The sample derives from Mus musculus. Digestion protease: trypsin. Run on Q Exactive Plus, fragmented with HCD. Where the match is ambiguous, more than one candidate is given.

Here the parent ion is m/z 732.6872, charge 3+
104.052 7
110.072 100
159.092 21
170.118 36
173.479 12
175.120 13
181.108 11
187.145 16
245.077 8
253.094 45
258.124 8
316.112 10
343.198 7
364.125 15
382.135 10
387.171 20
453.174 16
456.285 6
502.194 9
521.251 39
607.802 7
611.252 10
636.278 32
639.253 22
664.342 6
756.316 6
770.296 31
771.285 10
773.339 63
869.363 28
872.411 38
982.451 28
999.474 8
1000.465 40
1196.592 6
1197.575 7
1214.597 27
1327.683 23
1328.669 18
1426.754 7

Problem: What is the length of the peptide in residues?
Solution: 17 amino acid residues.

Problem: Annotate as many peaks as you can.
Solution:
104.052: immonium M
110.072: immonium H
159.092: immonium W
175.120: y1
245.077: internal-DE
253.094: b2
258.124: internal-AW
316.112: internal-DEA
343.198: internal-K[+86.0368]Q
364.125: b3-H2O
382.135: b3
387.171: y6 2+
453.174: b4
456.285: internal-LK[+86.0368]Q
502.194: internal-DEAW
521.251: y4
607.802: y9 2+
636.278: y5
639.253: b5
664.342: y10 2+
756.316: y6-NH3
770.296: b6
773.339: y6
869.363: b7
872.411: y7
982.451: b8
1000.465: y8
1196.592: b9
1197.575: y9-NH3
1214.597: y9
1327.683: y10
1426.754: y11

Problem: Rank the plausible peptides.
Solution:
#1 HDEAWMVLK[+86.0368]QVHDTNMR	90%

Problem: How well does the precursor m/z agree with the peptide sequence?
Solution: Using the theoretical m/z of 732.6823, one obtains an error of +6.6 ppm.

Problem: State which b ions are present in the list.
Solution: b2, b3, b4, b5, b6, b7, b8 and b9.